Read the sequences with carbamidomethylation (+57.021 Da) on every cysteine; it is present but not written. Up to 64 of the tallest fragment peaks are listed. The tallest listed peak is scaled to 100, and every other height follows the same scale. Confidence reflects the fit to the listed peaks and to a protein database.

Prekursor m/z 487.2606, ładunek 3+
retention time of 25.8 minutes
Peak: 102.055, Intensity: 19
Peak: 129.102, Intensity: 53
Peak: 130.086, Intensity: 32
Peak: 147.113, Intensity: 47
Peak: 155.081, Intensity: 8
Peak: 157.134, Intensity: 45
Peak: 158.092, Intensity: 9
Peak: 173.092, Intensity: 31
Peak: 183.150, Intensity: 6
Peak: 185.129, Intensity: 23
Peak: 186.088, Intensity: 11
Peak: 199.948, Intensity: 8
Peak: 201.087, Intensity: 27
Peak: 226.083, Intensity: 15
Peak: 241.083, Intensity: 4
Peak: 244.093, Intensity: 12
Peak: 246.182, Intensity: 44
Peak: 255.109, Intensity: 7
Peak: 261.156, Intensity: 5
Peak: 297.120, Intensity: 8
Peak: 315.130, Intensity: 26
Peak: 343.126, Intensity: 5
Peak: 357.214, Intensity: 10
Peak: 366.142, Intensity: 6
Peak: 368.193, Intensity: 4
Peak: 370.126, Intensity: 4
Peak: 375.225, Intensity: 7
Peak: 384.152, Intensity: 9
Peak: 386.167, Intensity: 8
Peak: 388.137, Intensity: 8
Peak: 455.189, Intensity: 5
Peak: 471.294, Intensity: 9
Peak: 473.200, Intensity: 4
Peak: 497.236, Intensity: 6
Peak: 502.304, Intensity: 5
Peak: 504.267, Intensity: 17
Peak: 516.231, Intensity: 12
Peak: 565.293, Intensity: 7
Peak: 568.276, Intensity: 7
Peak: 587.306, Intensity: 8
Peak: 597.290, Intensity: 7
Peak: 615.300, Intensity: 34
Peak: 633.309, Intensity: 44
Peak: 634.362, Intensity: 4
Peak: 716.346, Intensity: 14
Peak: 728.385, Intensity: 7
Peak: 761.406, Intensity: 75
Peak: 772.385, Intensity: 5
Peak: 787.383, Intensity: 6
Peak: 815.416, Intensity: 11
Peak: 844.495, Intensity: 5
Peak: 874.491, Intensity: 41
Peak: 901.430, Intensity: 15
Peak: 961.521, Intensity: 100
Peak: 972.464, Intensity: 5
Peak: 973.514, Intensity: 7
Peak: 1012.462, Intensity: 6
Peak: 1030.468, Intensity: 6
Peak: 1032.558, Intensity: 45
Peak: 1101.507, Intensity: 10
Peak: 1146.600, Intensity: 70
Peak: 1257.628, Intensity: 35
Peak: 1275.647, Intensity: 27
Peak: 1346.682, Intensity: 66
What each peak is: imm. E (102.055), y1-H2O+ (129.102), y1-NH3+ (130.086), y1+ (147.113), a2+ (157.134), NA-CO internal (158.092), AE-CO internal (173.092), b2+ (185.129), NA internal (186.088), AE internal (201.087), EN-H2O internal (226.083), EN internal (244.093), y2+ (246.182), AEN-H2O internal (297.120), AEN internal (315.130), y3-H2O+ (357.214), EEE-H2O internal (370.126), y3+ (375.225), AENA internal (386.167), EEE internal (388.137), y4+ (504.267), KEEE internal (516.231), y10-NH3++ (565.293), b6-H2O+ (568.276), y5-H2O+ (615.300), y5+ (633.309), y6+ (761.406), y7+ (874.491), y8+ (961.521), y9+ (1032.558), y10+ (1146.600), y11-H2O+ (1257.628), y11+ (1275.647), y12+ (1346.682)
Best hit: IAENASIKEEEVK
How sure: near certain
Could also be: none in contention
Modifications: none; Molecular formula: C62H106N16O24; Calculated mass: 1458.7566 Da; Bonds covered: 12 of 12; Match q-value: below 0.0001; Order not fixed by the main ion series: none

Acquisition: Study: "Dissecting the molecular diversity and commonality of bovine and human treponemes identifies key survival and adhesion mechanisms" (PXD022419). Conditions of this sample: organism: Treponema phagedenis; material: cell pellet. Proteins were subjected to digestion with trypsin. Instrument | Q Exactive.